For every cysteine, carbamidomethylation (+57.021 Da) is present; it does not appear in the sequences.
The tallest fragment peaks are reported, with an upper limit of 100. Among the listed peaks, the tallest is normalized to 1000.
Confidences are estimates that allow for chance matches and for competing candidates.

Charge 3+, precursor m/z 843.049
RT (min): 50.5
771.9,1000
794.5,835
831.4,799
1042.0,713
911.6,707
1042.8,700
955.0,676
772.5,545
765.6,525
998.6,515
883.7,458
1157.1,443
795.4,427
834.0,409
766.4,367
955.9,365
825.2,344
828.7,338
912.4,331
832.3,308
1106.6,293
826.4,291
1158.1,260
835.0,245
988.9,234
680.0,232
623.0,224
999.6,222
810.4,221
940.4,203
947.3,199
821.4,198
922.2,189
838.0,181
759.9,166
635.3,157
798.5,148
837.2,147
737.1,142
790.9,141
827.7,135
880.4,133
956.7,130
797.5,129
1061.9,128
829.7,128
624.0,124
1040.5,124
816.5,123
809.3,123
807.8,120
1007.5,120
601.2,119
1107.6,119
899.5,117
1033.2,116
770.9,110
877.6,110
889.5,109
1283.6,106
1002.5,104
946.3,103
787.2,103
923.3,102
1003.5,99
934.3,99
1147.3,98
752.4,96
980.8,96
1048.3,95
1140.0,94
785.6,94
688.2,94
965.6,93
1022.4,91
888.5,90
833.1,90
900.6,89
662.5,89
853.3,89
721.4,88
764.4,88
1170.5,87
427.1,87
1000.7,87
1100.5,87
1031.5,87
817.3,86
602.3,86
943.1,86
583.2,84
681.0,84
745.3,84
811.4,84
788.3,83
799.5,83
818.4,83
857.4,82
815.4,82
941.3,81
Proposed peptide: N(+0.98)VTESSSFSGGDNPHVLYSPEFR (probable, 95%)
Mods: deamidation on N1
Calculated monoisotopic mass: 2526.1299 Da
Cleavages seen: 11 of 22
Protein match: Myelin-associated glycoprotein (Mag, P20917)
Position in protein: 541-563
Neutral mass: 2526.125 Da
Stretches of unproven order: N1-V2, S7-F8, G10-D12, P14-L17, S19-R23
Fragment ions:
* 635.3 = y5
* 798.5 = y6 +Y
* 680.0 = y11^2
* 794.5 = y14^2 +GGD
* 838.0 = y15^2 +S
* 955.0 = y17^2 +SF
* 998.6 = y18^2 +S
* 1042.0 = y19^2 +S
* 1106.6 = y20^2 +E
* 1157.1 = y21^2 +T
* 771.9 = y21^3
* 853.3 = b8
* 940.4 = b9 +S
* 1283.6 = b13
* 601.2 = b6-H2O
* 688.2 = b7-H2O
* 911.6 = y7 or y16^2
* 799.5 = y6 M+1
* 941.3 = b9 M+1

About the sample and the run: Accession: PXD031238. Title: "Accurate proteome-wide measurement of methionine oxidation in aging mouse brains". The sample material stems from Mus musculus. Sample conditions: strain: C57BL/6; material: brain cortex. The proteins had been digested by trypsin. Data were collected with CID fragmentation on Orbitrap Fusion Lumos. Fragment tolerance: 0.5 m/z.